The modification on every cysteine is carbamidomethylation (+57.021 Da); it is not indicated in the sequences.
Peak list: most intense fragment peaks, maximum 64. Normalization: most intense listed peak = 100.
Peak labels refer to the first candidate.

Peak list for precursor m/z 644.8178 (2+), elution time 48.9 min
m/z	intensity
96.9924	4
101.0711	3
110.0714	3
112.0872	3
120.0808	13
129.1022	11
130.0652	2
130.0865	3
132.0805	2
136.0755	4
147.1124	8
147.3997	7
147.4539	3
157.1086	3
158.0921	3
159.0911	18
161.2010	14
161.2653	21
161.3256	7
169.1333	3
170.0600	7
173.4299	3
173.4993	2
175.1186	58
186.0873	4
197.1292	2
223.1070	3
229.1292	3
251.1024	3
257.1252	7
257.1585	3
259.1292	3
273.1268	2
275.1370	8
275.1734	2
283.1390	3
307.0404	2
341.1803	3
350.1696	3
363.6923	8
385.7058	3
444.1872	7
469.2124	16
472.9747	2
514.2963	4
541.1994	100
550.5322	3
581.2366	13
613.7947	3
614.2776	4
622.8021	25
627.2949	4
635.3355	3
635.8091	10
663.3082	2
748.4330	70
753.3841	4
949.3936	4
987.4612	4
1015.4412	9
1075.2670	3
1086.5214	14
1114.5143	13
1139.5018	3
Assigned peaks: no ion series assigned
Possible peptides: no peptide assigned
Measured neutral mass: 1287.621 Da

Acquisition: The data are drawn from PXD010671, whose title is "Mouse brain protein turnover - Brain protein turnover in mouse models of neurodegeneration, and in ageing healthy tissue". The specimen is from Mus musculus. Conditions of this sample: medium: heavy lysine (13C6-lysine) diet. Proteolytic enzyme: trypsin. Mass spectrometer: Q Exactive. Fragmentation method: HCD.